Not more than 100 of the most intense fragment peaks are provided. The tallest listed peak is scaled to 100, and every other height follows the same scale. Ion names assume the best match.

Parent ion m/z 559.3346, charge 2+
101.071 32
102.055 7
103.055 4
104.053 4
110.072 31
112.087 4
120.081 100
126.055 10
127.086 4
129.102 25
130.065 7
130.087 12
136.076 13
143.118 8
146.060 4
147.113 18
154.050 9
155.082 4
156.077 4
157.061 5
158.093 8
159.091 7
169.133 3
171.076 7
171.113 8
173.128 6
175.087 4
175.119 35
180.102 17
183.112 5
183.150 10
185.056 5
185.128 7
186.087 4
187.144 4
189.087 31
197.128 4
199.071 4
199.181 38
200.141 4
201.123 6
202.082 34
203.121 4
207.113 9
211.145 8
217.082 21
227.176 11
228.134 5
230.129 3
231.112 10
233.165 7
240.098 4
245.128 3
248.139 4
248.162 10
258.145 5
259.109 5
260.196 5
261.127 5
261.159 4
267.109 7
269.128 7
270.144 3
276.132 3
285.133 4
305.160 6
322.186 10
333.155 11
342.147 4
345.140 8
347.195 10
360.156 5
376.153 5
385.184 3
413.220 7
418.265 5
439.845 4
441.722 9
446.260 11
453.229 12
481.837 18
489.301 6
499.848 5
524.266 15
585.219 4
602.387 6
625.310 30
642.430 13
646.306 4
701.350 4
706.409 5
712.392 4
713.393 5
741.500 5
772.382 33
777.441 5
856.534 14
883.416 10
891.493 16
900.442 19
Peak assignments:
- immonium E, 102.055
- immonium F, 120.081
- y1-H2O, 129.102
- y1-NH3, 130.087
- y1, 147.113
- a2, 199.181
- b2, 227.176
- y2-H2O, 258.145
- int(NAF), 333.155
- y3, 347.195
- y4, 446.260
- y6, 706.409
- y7, 777.441
- y8, 891.493
Candidates:
#1 LLNAFIVAEK	99%
Modifications: none
Theoretical neutral mass: 1116.6543 Da
Mass error: +0.3 ppm
Intensity explained: 26%
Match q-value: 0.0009
Protein: Centromere protein L (CENPL, Q8N0S6)
Residues: 94-103
Organism: Homo sapiens
Order taken from the database: F5-I6, A8-E9

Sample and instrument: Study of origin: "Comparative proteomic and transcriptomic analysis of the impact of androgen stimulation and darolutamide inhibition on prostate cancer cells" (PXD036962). The sample analysed here came from Homo sapiens. Sample details: strain: VCaP; material: prostate cancer cell line. Peptides were produced with trypsin as the protease. Fragmentation by HCD; spectra measured on Q Exactive Plus.